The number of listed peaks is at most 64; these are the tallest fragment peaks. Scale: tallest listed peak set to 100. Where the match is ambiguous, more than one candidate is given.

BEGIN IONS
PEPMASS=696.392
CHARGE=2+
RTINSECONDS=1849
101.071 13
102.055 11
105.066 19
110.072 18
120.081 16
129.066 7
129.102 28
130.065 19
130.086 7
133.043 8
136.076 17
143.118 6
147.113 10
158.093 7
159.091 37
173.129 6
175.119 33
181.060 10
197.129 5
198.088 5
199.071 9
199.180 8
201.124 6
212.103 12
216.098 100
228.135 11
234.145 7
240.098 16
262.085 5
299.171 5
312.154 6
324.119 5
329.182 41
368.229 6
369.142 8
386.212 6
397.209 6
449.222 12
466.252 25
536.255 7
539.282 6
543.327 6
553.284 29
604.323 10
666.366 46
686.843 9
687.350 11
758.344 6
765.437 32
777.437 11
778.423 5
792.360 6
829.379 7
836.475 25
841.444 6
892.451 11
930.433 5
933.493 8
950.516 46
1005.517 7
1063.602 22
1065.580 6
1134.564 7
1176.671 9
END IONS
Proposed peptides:
1) SQLLNAVLSPGHR, probability 99%
Modifications: none; Chemical formula: C60H102N20O18; Calculated mass: 1390.7681 Da; Bond coverage: 9 of 12; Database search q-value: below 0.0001; Species: Homo sapiens; Measured neutral mass: 1390.769 Da; Stretches of unproven order: S1-Q2, P10-H12
Identified fragments:
- y1 +R, 175.119
- y4 +PGH, 466.252
- y5 +S, 553.284
- y6 +L, 666.366
- y7 +V, 765.437
- y8 +A, 836.475
- y9 +N, 950.516
- y10 +L, 1063.602
- b2 +SQ, 216.098
- b3 +L, 329.182
- y1-NH3, 158.093
- y4-NH3, 449.222
- y5-NH3, 536.255
- y9-NH3, 933.493
- b2-H2O, 198.088
- b2-NH3, 199.071
- b3-NH3, 312.154
- b5-NH3, 539.282
- internal LS-CO, 173.129
- internal LS, 201.124
- internal LN, 228.135
- internal LNA, 299.171
- immonium Q, 101.071
- immonium H, 110.072

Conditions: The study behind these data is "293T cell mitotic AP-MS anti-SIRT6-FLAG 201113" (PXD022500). The origin of the sample is Homo sapiens. Sample details: strain: HEK293T; material: cells; treatment: paclitaxel (mitotic arrest); time: mitosis; medium: DMEM with 10% fetal bovine serum; extract: anti-FLAG immunoprecipitation, in-gel digest. The proteins were cleaved with trypsin. Instrument: Q Exactive HF (fragmentation by HCD).